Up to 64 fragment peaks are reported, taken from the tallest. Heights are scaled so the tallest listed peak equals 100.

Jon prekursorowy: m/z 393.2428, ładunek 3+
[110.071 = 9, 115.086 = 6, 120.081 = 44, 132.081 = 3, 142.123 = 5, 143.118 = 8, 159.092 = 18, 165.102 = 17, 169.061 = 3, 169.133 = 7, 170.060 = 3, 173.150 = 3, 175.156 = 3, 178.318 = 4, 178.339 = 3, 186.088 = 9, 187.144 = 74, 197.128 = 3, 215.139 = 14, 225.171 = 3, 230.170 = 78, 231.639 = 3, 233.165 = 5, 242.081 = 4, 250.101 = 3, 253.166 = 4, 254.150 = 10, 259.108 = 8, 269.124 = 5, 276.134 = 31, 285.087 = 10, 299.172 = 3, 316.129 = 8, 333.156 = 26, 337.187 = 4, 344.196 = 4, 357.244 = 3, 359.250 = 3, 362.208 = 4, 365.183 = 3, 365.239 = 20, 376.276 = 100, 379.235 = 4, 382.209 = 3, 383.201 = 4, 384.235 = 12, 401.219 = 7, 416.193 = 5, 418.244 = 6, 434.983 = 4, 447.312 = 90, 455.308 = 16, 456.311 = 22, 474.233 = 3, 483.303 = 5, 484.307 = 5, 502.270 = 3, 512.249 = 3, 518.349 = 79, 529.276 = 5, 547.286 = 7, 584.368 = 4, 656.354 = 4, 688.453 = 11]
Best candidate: TIFQGIAAK[TMT6plex] (99%)
Modifications: a TMT 6/10/11-plex tag on K9
Molecular formula: C52[13C]4H93N12[15N]O14
Theoretical neutral mass: 1176.7069 Da
Precursor mass error: -0.3 ppm
Explained intensity: 67%
Cleavages seen: 7 of 8
Protein match: 6-phosphogluconate dehydrogenase, decarboxylating (PGD, P52209)
Observed mass: 1176.707 Da
Stretches of unproven order: T1-I2
Assignments:
[110.071 = 9 "none", 115.086 = 6 "none", 120.081 = 44 "immonium F", 132.081 = 3 "none", 142.123 = 5 "none", 143.118 = 8 "none", 159.092 = 18 "none", 165.102 = 17 "none", 169.061 = 3 "none", 169.133 = 7 "none", 170.060 = 3 "none", 173.150 = 3 "none", 175.156 = 3 "none", 178.318 = 4 "none", 178.339 = 3 "none", 186.088 = 9 "int QG", 187.144 = 74 "a_2", 197.128 = 3 "b_2-H2O", 215.139 = 14 "b_2", 225.171 = 3 "none", 230.170 = 78 "cleaved tag", 231.639 = 3 "none", 233.165 = 5 "none", 242.081 = 4 "none", 250.101 = 3 "none", 253.166 = 4 "none", 254.150 = 10 "none", 259.108 = 8 "none", 269.124 = 5 "none", 276.134 = 31 "int FQ", 285.087 = 10 "none", 299.172 = 3 "int QGI", 316.129 = 8 "none", 333.156 = 26 "int FQG", 337.187 = 4 "none", 344.196 = 4 "b_3-H2O", 357.244 = 3 "none", 359.250 = 3 "y_1-NH3", 362.208 = 4 "b_3", 365.183 = 3 "none", 365.239 = 20 "none", 376.276 = 100 "y_1", 379.235 = 4 "none", 382.209 = 3 "none", 383.201 = 4 "none", 384.235 = 12 "none", 401.219 = 7 "none", 416.193 = 5 "none", 418.244 = 6 "none", 434.983 = 4 "none", 447.312 = 90 "y_2", 455.308 = 16 "none", 456.311 = 22 "none", 474.233 = 3 "none", 483.303 = 5 "none", 484.307 = 5 "none", 502.270 = 3 "none", 512.249 = 3 "none", 518.349 = 79 "y_3", 529.276 = 5 "b_5-H2O", 547.286 = 7 "b_5", 584.368 = 4 "none", 656.354 = 4 "none", 688.453 = 11 "y_5"]

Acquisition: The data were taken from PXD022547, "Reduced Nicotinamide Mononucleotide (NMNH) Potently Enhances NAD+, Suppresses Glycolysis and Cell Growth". Species of origin: Homo sapiens. Proteins extracted in 8 M urea, reduced, alkylated, trypsin digested 14 h, TMT sixplex labelled, pooled, desalted, HPLC fractionated; nano-LC-MS/MS on Orbitrap Fusion Lumos in data-dependent acquisition. Sample details: material: cultured cells. Protease used: trypsin. Fragmentation by HCD; spectra measured on Orbitrap Fusion Lumos.